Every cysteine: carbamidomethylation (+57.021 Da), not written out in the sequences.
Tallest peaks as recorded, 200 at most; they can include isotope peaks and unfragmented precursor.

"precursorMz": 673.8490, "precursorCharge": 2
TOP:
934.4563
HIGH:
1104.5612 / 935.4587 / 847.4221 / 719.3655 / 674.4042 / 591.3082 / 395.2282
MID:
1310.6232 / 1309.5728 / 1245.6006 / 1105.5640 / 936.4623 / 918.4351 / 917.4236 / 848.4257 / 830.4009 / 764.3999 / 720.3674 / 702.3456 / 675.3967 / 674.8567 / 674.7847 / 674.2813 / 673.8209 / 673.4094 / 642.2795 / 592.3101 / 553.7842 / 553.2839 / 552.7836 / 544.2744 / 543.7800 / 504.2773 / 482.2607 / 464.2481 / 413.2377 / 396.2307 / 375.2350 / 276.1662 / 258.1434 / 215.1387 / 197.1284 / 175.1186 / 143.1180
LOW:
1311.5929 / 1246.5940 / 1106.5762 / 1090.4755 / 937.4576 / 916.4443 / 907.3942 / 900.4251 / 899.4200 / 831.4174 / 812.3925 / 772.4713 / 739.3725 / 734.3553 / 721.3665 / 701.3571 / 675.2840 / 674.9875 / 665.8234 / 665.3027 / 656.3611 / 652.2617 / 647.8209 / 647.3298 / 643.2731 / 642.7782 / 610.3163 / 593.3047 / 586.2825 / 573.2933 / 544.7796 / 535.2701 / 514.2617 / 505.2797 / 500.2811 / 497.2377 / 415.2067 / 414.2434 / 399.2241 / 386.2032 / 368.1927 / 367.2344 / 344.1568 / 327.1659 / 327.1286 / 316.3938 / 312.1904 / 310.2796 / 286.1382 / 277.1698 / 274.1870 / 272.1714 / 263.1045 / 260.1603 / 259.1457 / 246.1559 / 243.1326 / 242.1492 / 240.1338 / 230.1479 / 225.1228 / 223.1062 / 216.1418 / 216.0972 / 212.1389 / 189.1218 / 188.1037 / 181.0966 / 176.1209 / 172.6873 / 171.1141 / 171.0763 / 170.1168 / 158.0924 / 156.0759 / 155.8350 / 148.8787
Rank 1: EIK[Acetyl]SQQSEVTR
Chance of being right: 0.99
Modified residues: acetylation on K3
Bond coverage: 9 of 10
Protein match: SH3 domain-binding glutamic acid-rich-like protein 3 (SH3BGRL3, Q9H299)
Location: 16-26
Organism: Homo sapiens
Precursor neutral mass: 1345.683 Da
Stretches of unproven order: E1-I2
Fragment ions: immonium K(ac) 143.1180, y1-NH3 158.0924, y1 175.1186, y1 isotope 176.1209, int(SQ-CO) 188.1037, a2 215.1387, int(SQ) 216.0972, a2 isotope 216.1418, b2-H2O 225.1228, int(K[Acetyl]S-CO) 230.1479, int(K[Acetyl]S-H2O) 240.1338, b2 243.1326, int(K[Acetyl]S) 258.1434, int(K[Acetyl]S) isotope 259.1457, y2 276.1662, y2 isotope 277.1698, int(SQQ) 344.1568, int(K[Acetyl]SQ-H2O) 368.1927, y3 375.2350, int(K[Acetyl]SQ) 386.2032, b3-H2O 395.2282, b3-H2O isotope 396.2307, b3 413.2377, b3 isotope 414.2434, y7-H2O++ 415.2067, b4-H2O 482.2607, y4 504.2773, y4 isotope 505.2797, int(K[Acetyl]SQQ) 514.2617, y9-H2O++ 543.7800, y9-NH3++ 544.2744, y9-NH3++ isotope 544.7796, y9++ 552.7836, y9++ isotope 553.2839, y9++ 2nd isotope 553.7842, y5-H2O 573.2933, y5 591.3082, y5 isotope 592.3101, b5-H2O 610.3163, y6-H2O 701.3571, y6-NH3 702.3456, y6 719.3655, y6 isotope 720.3674, y6 2nd isotope 721.3665, y7-NH3 830.4009, y7 847.4221, y7 isotope 848.4257, y8-H2O 916.4443, y8-NH3 917.4236, y8-NH3 isotope 918.4351, y8 934.4563, y8 isotope 935.4587, y8 2nd isotope 936.4623, y8 3rd isotope 937.4576, y9 1104.5612, y9 isotope 1105.5640, y9 2nd isotope 1106.5762

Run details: This one is from Homo sapiens. The sample: run type: fraction series; strain: Jurkat; material: cell lysate; extract: ubiquitinated peptides (COFRADIC enrichment); method: Q Exactive. For digestion, trypsin was used. The technique used to fragment the peptides was HCD.